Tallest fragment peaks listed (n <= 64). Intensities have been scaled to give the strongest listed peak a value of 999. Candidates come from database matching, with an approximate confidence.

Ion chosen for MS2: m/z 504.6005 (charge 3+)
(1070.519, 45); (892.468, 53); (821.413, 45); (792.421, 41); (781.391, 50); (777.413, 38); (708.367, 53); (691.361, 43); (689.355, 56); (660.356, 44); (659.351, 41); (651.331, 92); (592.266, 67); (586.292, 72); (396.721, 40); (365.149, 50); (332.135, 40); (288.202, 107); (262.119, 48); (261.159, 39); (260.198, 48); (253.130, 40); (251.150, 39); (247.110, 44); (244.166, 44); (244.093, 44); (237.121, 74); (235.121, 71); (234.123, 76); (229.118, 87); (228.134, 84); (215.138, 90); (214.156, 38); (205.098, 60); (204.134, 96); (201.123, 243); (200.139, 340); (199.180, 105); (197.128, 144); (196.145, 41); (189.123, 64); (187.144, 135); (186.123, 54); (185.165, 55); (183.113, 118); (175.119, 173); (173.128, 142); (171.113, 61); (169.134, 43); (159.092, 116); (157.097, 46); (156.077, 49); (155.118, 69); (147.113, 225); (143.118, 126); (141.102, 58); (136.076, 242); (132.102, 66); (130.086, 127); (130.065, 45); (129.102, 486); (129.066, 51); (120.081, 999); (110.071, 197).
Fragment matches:
147.113	y1
260.198	y2
261.159	y4 2+
792.421	y6
396.721	y6 2+
1070.519	y8
586.292	y9 2+
228.134	b2
129.102	y1-H2O
130.086	y1-NH3
200.139	a2
120.081	immonium F
136.076	immonium Y
Best candidate: NLITYDDRFNLK (confidence 90%)
Molecular formula: C68H106N18O21
Monoisotopic mass: 1510.7780 Da
Precursor error: +1.1 ppm
Peptide ends: one end was not made by the enzyme
Residues the ladder does not order: N1-L2, Y5-D6, D7-R8, F9-N10

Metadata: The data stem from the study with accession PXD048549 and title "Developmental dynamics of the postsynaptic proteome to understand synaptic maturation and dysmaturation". The study's record names Callithrix jacchus and Mus musculus. Sample details: health: normal; time: adult; extract: postsynaptic density fraction. Protease used: trypsin. The instrument in this experiment was Q Exactive HF-X; ions were fragmented by HCD.